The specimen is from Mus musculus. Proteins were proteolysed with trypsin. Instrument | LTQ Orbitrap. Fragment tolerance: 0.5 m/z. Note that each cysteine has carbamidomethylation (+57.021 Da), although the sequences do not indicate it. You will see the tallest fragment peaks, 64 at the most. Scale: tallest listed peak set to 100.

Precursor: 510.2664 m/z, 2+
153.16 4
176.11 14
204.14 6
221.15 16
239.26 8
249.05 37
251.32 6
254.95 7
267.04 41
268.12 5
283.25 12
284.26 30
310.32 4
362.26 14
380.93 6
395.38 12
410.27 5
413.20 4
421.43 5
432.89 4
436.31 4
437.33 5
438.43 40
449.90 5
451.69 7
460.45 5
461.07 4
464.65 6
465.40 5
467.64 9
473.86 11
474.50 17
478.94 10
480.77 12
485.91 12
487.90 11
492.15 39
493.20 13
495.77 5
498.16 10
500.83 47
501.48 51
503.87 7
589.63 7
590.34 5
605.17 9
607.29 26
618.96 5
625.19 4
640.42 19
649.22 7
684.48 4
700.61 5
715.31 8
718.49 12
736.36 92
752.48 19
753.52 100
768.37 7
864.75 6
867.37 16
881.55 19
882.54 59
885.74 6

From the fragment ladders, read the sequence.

A neutral mass of 1018.518 Da follows from the precursor at m/z 510.2664 with charge 2+.

In the y series, reading runs from the C-terminus and begins at water plus a proton (19.018):
y 153.16: +134.14 = unidentified residues
y 284.26: +131.10 = M
y 413.20: +128.94 = E
y 640.42: +227.22 = possibly A + R, or K/Q + V, or L/I + N
y 753.52: +113.10 = L/I
y 882.54: +129.02 = E
From the last y ion to the whole peptide (MH+): 136.99 = H

Start at 1.007 (a proton) and follow the b series from the N-terminus:
b2 267.04: +266.03 = possibly E + H
b 607.29: +340.25 = unidentified residues
b 736.36: +129.07 = E
b 867.37: +131.01 = M
Whole peptide (MH+, less water) minus the last b ion: 134.14 = unidentified residues

Result: HEL[227.22]EM[134.14], incomplete where a mass is shown. I and L are not distinguished.

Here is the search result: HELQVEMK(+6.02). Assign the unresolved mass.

The gap of 227.22 is QV, calculated 227.127.
The gap of 134.14 is K(+6.02), calculated 134.115.
The whole peptide comes to 1018.521 Da, against 1018.518 measured.

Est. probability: 0.99
Ions assigned: y1 153.16 | y2 284.26 | y3 413.20 | y5 640.42 | y6 753.52 | y7 882.54 | b2 267.04 | b5 607.29 | b6 736.36 | b7 867.37 | b2-H2O 249.05 | b3-H2O 362.26 | b5-NH3 590.34 | b6-H2O 718.49 | a2 239.26 | precursor-H2O^2 501.48